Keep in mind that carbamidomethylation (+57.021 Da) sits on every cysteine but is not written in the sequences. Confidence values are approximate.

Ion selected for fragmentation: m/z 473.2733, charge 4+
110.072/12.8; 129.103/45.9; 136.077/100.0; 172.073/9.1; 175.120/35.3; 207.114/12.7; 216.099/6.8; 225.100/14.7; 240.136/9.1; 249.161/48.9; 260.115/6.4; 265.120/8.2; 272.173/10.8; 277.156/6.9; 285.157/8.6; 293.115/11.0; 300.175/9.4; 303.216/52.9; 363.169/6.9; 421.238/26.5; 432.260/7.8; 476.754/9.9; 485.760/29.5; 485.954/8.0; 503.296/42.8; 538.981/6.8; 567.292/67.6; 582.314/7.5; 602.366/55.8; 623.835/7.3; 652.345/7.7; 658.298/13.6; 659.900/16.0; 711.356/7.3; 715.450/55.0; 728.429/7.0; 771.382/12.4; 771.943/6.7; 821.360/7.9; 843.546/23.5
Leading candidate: LYASHSQFIKLVAEKR (near certain, 99%)
Modified residues: none | Molecular formula: C87H140N24O23 | Calculated mass: 1889.0523 Da | Mass error: +6.2 ppm | Cleavages seen: 11 of 15 | Residues the ladder does not order: L1-Y2, S6-I9
Labelled peaks: 175.120 [y1] | 303.216 [y2] | 432.260 [y3] | 503.296 [y4] | 602.366 [y5] | 715.450 [y6] | 843.546 [y7] | 659.900 [y11^2] | 728.429 [y12^2] | 485.954 [y12^3] | 771.943 [y13^2] | 277.156 [b2] | 249.161 [a2] | 216.099 [internal SQ] | 225.100 [internal SH] | 363.169 [internal SQF] | 110.072 [H immonium] | 136.077 [Y immonium]

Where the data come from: Biological source: Homo sapiens. Proteins were cut into peptides with trypsin. Fragmentation by HCD.